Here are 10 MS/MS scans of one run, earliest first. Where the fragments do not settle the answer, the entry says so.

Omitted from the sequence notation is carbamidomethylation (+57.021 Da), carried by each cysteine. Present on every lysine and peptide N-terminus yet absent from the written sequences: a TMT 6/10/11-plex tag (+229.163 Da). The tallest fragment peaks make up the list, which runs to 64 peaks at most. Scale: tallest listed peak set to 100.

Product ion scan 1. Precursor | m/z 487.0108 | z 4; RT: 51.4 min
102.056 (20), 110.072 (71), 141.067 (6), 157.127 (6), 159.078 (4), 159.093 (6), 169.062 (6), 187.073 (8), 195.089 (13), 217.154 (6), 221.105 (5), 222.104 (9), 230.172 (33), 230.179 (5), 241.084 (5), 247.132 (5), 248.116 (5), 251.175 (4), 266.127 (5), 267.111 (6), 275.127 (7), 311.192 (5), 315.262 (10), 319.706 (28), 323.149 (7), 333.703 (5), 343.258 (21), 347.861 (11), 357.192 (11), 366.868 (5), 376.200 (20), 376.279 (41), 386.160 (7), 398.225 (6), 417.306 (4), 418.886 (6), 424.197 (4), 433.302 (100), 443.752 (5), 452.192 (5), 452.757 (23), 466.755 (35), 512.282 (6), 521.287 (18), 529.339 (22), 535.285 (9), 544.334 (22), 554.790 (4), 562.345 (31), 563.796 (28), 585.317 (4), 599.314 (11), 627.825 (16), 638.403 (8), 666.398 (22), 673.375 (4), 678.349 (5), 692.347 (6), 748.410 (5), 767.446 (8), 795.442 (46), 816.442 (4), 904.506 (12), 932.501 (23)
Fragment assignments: 376.279: y1 +K | 433.302: y2 +G | 217.154: y2++ | 562.345: y3 +E | 748.410: y5 +GE | 343.258: b1 +I | 529.339: b2 +W | 666.398: b3 +H | 333.703: b3++ | 795.442: b4 +E | 398.225: b4++ | 932.501: b5 +H | 466.755: b5++ | 535.285: b6++ +H | 357.192: b6+++ | 563.796: b7++ +G | 376.200: b7+++ | 599.314: b8++ +A | 627.825: b9++ +G | 418.886: b9+++ | 692.347: b10++ +E | 544.334: y3-H2O | 673.375: y4-H2O | 554.790: b7-H2O++ | 315.262: a1 | 638.403: a3 | 767.446: a4 | 904.506: a5 | 159.078: internal-GE-CO | 169.062: internal-GE-H2O | 187.073: internal-GE | 195.089: internal-HG | 247.132: internal-HH-CO | 266.127: internal-HGA | 267.111: internal-HE | 275.127: internal-HH | 323.149: internal-HGAG | 102.056: E immonium | 110.072: H immonium | 159.093: W immonium | 230.172: intact tag
Best candidate: IWHEHHGAGEEGK
Probability correct: 99%
Other candidates: none in contention
Modified residues: only the fixed ones
Source protein: DNA polymerase I (polA, B8FU82)
Organism: Desulfitobacterium hafniense
Measured neutral mass: 1944.014 Da

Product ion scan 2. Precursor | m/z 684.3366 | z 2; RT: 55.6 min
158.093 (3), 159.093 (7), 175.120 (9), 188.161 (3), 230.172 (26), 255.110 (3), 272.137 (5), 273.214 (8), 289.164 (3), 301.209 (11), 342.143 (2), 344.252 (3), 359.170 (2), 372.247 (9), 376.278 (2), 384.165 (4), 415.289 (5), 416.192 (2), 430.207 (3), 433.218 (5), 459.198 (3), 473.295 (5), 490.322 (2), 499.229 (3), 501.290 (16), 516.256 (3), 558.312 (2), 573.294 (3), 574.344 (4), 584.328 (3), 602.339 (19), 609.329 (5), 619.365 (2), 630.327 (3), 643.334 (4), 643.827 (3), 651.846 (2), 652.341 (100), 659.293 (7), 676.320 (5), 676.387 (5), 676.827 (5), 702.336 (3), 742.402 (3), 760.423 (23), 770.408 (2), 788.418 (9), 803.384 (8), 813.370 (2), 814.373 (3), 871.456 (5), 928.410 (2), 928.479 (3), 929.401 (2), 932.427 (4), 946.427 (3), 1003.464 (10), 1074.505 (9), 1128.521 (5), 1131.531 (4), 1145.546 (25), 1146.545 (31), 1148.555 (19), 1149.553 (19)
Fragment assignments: 175.120: y1 +R | 289.164: y2 +N | 433.218: y4 +GS | 301.209: b1 +A | 372.247: b2 +A | 501.290: b3 +E | 602.339: b4 +T | 788.418: b5 +W | 158.093: y1-NH3 | 272.137: y2-NH3 | 359.170: y3-NH3 | 416.192: y4-NH3 | 516.256: y5-CH4SO | 702.336: y6-CH4SO | 803.384: y7-CH4SO | 932.427: y8-CH4SO | 1003.464: y9-CH4SO | 584.328: b4-H2O | 770.408: b5-H2O | 871.456: b6-CH4SO | 928.479: b7-CH4SO | 273.214: a1 | 344.252: a2 | 473.295: a3 | 574.344: a4 | 760.423: a5 | 652.341: parent-CH4SO++ | 159.093: W immonium | 230.172: intact tag
Best candidate: AAETWM(ox)GSNR
Probability correct: 99%
Other candidates: none in contention
Modified residues: oxidation on M6
Source protein: Acetolactate synthase (Dhaf_3617, B8FQU7)
Organism: Desulfitobacterium hafniense
Measured neutral mass: 1366.659 Da

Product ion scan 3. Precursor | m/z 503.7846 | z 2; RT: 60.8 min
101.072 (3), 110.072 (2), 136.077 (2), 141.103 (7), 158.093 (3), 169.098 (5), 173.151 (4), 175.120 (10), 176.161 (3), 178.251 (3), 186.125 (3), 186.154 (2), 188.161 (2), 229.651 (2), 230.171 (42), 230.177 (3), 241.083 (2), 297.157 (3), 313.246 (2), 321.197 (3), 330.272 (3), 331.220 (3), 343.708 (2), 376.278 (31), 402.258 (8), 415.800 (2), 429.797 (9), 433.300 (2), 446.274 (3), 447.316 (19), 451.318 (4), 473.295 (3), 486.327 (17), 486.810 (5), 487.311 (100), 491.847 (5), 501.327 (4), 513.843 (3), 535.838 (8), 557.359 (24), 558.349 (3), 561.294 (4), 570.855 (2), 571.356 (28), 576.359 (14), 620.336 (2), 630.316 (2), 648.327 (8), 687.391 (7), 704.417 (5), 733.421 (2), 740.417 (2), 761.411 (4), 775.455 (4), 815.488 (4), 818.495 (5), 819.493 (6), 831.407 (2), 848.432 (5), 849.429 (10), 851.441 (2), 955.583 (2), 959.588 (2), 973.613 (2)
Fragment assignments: 175.120: y1 +R | 446.274: y4 +SLA | 561.294: b3 +MAE | 648.327: b4 +S | 761.411: b5 +L | 158.093: y1-NH3 | 630.316: b4-H2O | 620.336: a4 | 733.421: a5 | 230.171: intact tag
Best candidate: MAESLAR
Probability correct: 90%
Other candidates: none in contention
Modified residues: only the fixed ones
Source protein: Beta-lactamase domain protein (Dhaf_1187, B8G130)
Organism: Desulfitobacterium hafniense
Measured neutral mass: 1005.555 Da

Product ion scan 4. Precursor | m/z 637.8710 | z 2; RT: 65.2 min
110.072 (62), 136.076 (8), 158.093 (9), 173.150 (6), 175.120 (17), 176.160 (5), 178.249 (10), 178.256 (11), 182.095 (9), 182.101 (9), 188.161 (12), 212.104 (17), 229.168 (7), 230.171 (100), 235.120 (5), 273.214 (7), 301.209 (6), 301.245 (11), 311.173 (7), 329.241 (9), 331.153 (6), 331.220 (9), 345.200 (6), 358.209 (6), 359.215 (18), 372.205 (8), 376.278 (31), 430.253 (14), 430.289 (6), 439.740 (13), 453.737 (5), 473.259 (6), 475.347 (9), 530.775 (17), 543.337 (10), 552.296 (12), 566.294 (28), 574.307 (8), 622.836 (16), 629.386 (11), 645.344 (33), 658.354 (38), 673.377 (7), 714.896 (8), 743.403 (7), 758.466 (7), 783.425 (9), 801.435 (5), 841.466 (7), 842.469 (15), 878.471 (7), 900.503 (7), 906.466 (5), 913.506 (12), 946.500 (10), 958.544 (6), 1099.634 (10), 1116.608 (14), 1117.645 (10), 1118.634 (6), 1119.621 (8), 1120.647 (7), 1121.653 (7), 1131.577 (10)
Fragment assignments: 175.120: y1 +R | 946.500: y9 | 329.241: b1 +V | 430.289: b2 +T | 758.466: b5 +LTN | 958.544: b7 +AE | 158.093: y1-NH3 | 301.245: a1 | 230.171: intact tag
Best candidate: VTLTNAEAAR
Probability correct: 90%
Other candidates: none in contention
Modified residues: only the fixed ones
Source protein: histidine kinase (Dhaf_4311, B8FUP6)
Organism: Desulfitobacterium hafniense
Measured neutral mass: 1273.727 Da

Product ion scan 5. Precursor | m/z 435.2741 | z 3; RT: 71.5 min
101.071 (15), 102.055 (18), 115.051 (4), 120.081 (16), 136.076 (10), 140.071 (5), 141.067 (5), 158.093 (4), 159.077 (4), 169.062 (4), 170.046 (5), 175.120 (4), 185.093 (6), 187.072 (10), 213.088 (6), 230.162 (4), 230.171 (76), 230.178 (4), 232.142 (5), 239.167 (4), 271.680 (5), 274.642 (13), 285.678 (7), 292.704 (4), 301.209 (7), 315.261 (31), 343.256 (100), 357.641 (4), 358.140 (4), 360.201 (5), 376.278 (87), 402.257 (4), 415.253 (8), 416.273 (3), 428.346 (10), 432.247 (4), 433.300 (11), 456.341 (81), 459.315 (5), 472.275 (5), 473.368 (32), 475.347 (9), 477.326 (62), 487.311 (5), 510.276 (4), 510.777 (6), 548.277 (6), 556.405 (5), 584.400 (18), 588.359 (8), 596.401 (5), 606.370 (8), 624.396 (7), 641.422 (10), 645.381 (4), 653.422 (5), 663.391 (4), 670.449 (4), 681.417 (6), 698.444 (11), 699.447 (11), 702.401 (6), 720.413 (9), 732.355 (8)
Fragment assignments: 376.278: y1 +K | 477.326: y2 +T | 239.167: y2++ | 606.370: y3 +E | 663.391: y4 +G | 720.413: y5 +G | 343.256: b1 +L | 456.341: b2 +L | 584.400: b3 +Q | 641.422: b4 +G | 698.444: b5 +G | 459.315: y2-H2O | 230.162: y2-H2O++ | 588.359: y3-H2O | 645.381: y4-H2O | 702.401: y5-H2O | 472.275: y7-H2O++ | 624.396: b4-NH3 | 681.417: b5-NH3 | 315.261: a1 | 428.346: a2 | 556.405: a3 | 670.449: a5 | 115.051: internal-GG | 159.077: internal-GE-CO | 169.062: internal-GE-H2O | 187.072: internal-GE | 101.071: Q immonium | 102.055: E immonium | 230.171: intact tag
Best candidate: LLQGGETK
Probability correct: 99%
Other candidates: none in contention
Modified residues: only the fixed ones
Source protein: Electron-transferring-flavoprotein dehydrogenase (Dhaf_2774, B8FX79)
Organism: Desulfitobacterium hafniense
Measured neutral mass: 1302.800 Da

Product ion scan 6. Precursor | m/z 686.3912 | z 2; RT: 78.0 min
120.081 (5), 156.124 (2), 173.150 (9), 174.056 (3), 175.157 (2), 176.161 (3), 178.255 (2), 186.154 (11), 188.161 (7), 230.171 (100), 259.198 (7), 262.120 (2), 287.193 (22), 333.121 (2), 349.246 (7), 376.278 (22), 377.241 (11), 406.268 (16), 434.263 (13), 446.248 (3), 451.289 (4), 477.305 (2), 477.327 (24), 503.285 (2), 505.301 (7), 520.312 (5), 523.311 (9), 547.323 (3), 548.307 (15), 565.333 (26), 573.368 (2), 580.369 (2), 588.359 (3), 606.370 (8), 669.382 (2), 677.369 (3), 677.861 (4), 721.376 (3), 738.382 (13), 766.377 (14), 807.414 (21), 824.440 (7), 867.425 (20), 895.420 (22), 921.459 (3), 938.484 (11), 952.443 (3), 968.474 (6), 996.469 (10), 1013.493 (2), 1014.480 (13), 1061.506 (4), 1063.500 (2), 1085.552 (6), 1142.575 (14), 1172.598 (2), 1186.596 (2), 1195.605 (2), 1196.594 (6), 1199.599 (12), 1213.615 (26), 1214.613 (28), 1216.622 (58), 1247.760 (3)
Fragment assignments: 376.278: y1 +K | 580.369: y3 +GF | 446.248: b2 +SE | 721.376: b4 +FQ | 677.369: parent-H2O++ | 677.861: parent-NH3++ | 120.081: F immonium | 230.171: intact tag
Best candidate: SEFQAGFK
Probability correct: 65%
Other candidates: none in contention
Measured neutral mass: 1370.768 Da

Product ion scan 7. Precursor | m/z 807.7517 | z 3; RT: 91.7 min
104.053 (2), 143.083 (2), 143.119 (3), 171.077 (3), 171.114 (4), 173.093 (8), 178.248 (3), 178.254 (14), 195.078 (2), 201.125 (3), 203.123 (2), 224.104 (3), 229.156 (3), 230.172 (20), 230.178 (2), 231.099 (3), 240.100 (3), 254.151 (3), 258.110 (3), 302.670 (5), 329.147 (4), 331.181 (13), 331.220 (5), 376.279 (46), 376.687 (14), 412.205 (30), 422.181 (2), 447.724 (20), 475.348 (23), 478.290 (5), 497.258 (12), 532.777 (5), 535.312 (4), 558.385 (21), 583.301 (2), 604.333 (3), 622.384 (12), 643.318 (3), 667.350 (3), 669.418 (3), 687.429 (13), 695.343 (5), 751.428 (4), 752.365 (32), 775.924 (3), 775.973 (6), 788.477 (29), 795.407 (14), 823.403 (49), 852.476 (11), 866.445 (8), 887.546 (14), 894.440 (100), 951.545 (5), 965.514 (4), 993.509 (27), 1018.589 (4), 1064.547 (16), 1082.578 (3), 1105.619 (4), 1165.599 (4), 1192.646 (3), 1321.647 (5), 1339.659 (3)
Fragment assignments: 376.279: y1 +K | 475.348: y2 +V | 622.384: y3 +M(ox) | 751.428: y4 +E | 852.476: y5 +T | 951.545: y6 +V | 1082.578: y7 +M | 331.220: b1 +T | 478.290: b2 +F | 535.312: b3 +G | 695.343: b4 +C | 752.365: b5 +G | 823.403: b6 +A | 894.440: b7 +A | 993.509: b8 +V | 1064.547: b9 +A | 1165.599: b10 +T | 1339.659: b12 +SS | 558.385: y3-CH4SO | 687.429: y4-CH4SO | 788.477: y5-CH4SO | 887.546: y6-CH4SO | 1018.589: y7-CH4SO | 1105.619: y8-CH4SO | 1192.646: y9-CH4SO | 1321.647: b12-H2O | 667.350: a4 | 795.407: a6 | 866.445: a7 | 965.514: a8 | 143.083: internal-AA | 143.119: internal-AV-CO | 171.114: internal-AV | 173.093: internal-AT | 201.125: internal-VT | 231.099: internal-TE | 104.053: M immonium | 230.172: intact tag
Best candidate: TFGCGAAVATSSMVTEM(ox)VK
Probability correct: 99%
Other candidates: none in contention
Modified residues: oxidation on M17
Source protein: FeS cluster assembly scaffold protein NifU (Dhaf_3580, B8FQR0)
Organism: Desulfitobacterium hafniense
Measured neutral mass: 2420.233 Da

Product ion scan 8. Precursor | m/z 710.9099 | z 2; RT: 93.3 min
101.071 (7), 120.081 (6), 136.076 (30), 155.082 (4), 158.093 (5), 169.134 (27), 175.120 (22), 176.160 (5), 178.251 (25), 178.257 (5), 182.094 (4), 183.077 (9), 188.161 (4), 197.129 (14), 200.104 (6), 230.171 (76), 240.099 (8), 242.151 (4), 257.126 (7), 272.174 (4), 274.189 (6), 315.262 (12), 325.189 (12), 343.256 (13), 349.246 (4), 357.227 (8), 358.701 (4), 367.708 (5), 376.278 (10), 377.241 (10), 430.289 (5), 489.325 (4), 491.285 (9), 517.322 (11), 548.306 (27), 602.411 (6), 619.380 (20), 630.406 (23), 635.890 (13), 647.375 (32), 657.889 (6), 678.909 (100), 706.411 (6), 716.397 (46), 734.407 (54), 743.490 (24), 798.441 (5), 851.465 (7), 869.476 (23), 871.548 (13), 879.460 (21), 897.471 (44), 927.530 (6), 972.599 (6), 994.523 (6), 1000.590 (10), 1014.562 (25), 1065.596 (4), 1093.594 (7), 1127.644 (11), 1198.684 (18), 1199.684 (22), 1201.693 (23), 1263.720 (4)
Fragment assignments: 175.120: y1 +R | 274.189: y2 +V | 343.256: b1 +L | 430.289: b2 +S | 517.322: b3 +S | 630.406: b4 +L | 743.490: b5 +L | 871.548: b6 +Q | 1000.590: b7 +E | 158.093: y1-NH3 | 357.227: y3-CH4SO | 927.530: y8-CH4SO | 1014.562: y9-CH4SO | 315.262: a1 | 489.325: a3 | 602.411: a4 | 972.599: a7 | 678.909: parent-CH4SO++ | 101.071: Q immonium | 230.171: intact tag
Best candidate: LSSLLQEM(ox)VR
Probability correct: 90%
Other candidates: none in contention
Modified residues: oxidation on M8
Source protein: VWA containing CoxE family protein (Dhaf_2760, B8FWH3)
Organism: Desulfitobacterium hafniense
Measured neutral mass: 1419.805 Da

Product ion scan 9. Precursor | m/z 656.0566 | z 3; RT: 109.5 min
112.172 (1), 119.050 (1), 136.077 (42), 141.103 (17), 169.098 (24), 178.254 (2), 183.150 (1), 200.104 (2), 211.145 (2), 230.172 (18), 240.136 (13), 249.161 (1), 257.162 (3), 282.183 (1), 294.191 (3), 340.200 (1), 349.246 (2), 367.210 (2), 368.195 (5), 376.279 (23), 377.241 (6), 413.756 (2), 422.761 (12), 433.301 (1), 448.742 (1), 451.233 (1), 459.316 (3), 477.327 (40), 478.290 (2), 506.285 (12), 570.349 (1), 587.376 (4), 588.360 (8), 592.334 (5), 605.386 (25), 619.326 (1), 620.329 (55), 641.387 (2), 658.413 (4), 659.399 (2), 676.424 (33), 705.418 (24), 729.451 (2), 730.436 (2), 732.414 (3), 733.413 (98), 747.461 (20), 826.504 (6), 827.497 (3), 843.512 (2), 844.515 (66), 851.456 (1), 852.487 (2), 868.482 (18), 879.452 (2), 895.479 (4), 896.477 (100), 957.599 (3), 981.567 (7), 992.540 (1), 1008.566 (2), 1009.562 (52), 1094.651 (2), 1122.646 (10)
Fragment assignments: 376.279: y1 +K | 477.327: y2 +T | 605.386: y3 +Q | 676.424: y4 +A | 747.461: y5 +A | 844.515: y6 +P | 422.761: y6++ | 957.599: y7 +L | 377.241: b1 +F | 506.285: b2 +E | 620.329: b3 +N | 733.413: b4 +L | 896.477: b5 +Y | 1009.562: b6 +L | 1122.646: b7 +L | 459.316: y2-H2O | 587.376: y3-H2O | 588.360: y3-NH3 | 294.191: y3-H2O++ | 658.413: y4-H2O | 659.399: y4-NH3 | 729.451: y5-H2O | 730.436: y5-NH3 | 826.504: y6-H2O | 413.756: y6-H2O++ | 879.452: b5-NH3 | 992.540: b6-NH3 | 349.246: a1 | 478.290: a2 | 592.334: a3 | 705.418: a4 | 868.482: a5 | 981.567: a6 | 1094.651: a7 | 141.103: internal-PA-CO | 169.098: internal-PA | 183.150: internal-LP-CO | 200.104: internal-AQ | 211.145: internal-LP | 240.136: internal-PAA | 282.183: internal-LPA | 368.195: internal-PAAQ | 136.077: Y immonium | 230.172: intact tag
Best candidate: FENLYLLPAAQTK
Probability correct: 99%
Other candidates: none in contention
Modified residues: only the fixed ones
Source protein: Septum site-determining protein MinD (Dhaf_4346, B8FUT1)
Organism: Desulfitobacterium hafniense
Measured neutral mass: 1965.148 Da

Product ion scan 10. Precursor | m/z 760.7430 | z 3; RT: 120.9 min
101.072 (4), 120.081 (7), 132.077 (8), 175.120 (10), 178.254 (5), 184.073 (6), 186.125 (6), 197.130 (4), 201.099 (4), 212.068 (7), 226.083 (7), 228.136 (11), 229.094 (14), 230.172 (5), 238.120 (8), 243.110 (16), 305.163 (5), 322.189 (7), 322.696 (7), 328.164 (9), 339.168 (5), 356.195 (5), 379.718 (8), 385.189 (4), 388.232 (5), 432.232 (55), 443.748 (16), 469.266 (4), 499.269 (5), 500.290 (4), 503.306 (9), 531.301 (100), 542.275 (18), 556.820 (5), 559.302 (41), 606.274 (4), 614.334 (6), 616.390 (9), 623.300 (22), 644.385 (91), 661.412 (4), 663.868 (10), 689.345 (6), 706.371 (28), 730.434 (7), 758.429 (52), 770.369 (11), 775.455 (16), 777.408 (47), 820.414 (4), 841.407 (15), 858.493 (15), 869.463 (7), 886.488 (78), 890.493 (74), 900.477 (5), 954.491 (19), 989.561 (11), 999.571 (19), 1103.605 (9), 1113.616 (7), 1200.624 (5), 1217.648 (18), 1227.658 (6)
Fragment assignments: 175.120: y1 +R | 322.189: y2 +F | 623.300: y5 +PGM(ox) | 770.369: y6 +F | 841.407: y7 +A | 954.491: y8 +L | 432.232: b2 +SD | 531.301: b3 +V | 644.385: b4 +I | 758.429: b5 +N | 886.488: b6 +Q | 999.571: b7 +I | 1113.616: b8 +N | 1227.658: b9 +N | 305.163: y2-NH3 | 559.302: y5-CH4SO | 606.274: y5-NH3 | 706.371: y6-CH4SO | 777.408: y7-CH4SO | 890.493: y8-CH4SO | 989.561: y9-CH4SO | 1103.605: y10-CH4SO | 1217.648: y11-CH4SO | 869.463: b6-NH3 | 503.306: a3 | 616.390: a4 | 730.434: a5 | 858.493: a6 | 201.099: internal-NN-CO | 228.136: internal-IN | 229.094: internal-NN | 243.110: internal-NQ | 328.164: internal-NNV | 356.195: internal-INQ | 101.072: Q immonium | 120.081: F immonium | 230.172: intact tag
Best candidate: SDVINQINNVLAFPGM(ox)FR
Probability correct: 99%
Other candidates: none in contention
Modified residues: oxidation on M16
Source protein: Malate dehydrogenase (Oxaloacetate-decarboxylating) (NADP(+)) (Dhaf_3085, B8G047)
Organism: Desulfitobacterium hafniense
Measured neutral mass: 2279.207 Da

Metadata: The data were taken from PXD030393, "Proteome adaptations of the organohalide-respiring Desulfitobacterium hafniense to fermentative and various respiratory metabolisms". This sample is of Desulfitobacterium hafniense DCB-2 origin. Recorded for this sample: strain: DCB-2; material: cells; extract: OFF-Gel peptide fraction; fraction: 07. Protein cleavage by trypsin. Fragmentation was carried out by HCD, with Orbitrap Fusion Lumos as the instrument.